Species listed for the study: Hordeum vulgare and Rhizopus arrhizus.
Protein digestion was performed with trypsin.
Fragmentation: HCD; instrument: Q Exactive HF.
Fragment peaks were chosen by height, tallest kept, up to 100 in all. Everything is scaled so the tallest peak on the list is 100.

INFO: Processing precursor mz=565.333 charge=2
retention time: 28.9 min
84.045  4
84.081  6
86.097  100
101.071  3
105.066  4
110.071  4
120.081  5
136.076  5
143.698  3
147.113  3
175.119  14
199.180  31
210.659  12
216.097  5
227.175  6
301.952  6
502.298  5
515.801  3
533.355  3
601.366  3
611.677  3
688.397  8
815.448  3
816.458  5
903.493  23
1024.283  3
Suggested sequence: LISQSVLVDR [99%]
Modified residues: none | Monoisotopic mass: 1128.6503 Da | Intensity explained: 77% | Cleavages seen: 6 of 9 | Stretches of unproven order: L7-D9
Fragment annotation: 175.119: y(1) | 502.298: y(4) | 601.366: y(5) | 688.397: y(6) | 816.458: y(7) | 903.493: y(8) | 227.175: b(2) | 199.180: a(2) | 216.097: SQ internal | 84.045: imm. Q-NH3 | 86.097: imm. L/I | 101.071: imm. Q